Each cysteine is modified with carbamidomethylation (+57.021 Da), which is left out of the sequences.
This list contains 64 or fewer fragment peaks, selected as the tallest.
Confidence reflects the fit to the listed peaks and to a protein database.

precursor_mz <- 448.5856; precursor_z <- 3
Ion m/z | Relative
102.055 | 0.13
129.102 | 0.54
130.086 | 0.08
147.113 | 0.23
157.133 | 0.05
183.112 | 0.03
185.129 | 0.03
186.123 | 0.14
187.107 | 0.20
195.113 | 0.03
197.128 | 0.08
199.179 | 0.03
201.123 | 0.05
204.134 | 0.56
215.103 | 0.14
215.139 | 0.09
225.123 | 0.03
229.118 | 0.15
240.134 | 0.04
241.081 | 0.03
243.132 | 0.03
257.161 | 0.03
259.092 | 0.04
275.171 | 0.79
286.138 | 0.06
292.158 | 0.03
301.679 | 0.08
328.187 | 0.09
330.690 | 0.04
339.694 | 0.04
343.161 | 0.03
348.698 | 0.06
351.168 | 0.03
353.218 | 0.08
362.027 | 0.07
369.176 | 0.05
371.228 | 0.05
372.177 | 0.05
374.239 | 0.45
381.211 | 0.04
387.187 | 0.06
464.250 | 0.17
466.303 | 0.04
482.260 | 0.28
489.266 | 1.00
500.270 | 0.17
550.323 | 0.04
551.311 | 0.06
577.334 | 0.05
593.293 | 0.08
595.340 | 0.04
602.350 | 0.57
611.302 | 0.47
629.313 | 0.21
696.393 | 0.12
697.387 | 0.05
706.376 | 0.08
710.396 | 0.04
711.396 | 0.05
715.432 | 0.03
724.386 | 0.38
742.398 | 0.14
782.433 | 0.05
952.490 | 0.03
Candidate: ELKEEILDVAGK
Confidence: 99%
Modified residues: none
Calculated monoisotopic mass: 1342.7344 Da
Precursor mass error: +0.4 ppm
Intensity explained: 84%
Backbone bonds with an ion: 10 of 11
Taxon: Marchantia polymorpha
Precursor neutral mass: 1342.735 Da
Order not fixed by the main ion series: E1-L2
Fragment matches: 102.06 -> a1; 129.10 -> y1-H2O; 130.09 -> y1-NH3; 147.11 -> y1; 186.12 -> y2-H2O; 187.11 -> y2-NH3; 201.12 -> int LD-CO; 204.13 -> y2; 215.10 -> int DV; 215.14 -> a2; 225.12 -> b2-H2O; 229.12 -> int LD; 241.08 -> int EE-H2O; 243.13 -> b2; 257.16 -> y3-H2O; 259.09 -> int EE; 275.17 -> y3; 286.14 -> int DVA; 301.68 -> y6++; 328.19 -> int LDV; 343.16 -> int DVAG; 353.22 -> b3-H2O; 369.18 -> int KEE-H2O; 371.23 -> b3; 372.18 -> int EEI; 374.24 -> y4; 387.19 -> int KEE; 482.26 -> b4-H2O; 489.27 -> y5; 500.27 -> b4; 551.31 -> y10++; 602.35 -> y6; 611.30 -> b5-H2O; 629.31 -> b5; 715.43 -> y7; 724.39 -> b6-H2O; 742.40 -> b6; 952.49 -> b8-H2O

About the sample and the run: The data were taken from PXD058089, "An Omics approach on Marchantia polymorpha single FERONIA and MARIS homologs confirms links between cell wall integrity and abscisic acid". The sample was taken from Marchantia polymorpha. The sample: run type: fraction series; material: thallus with rhizoids; pooled conditions: Tak-1, Tak-2, Mpfer-1, Mpmri-1; extract: strong cation exchange fractionation; fraction: SCX fraction 7. Digestion: trypsin. Fragmentation: HCD; instrument: Q Exactive Plus.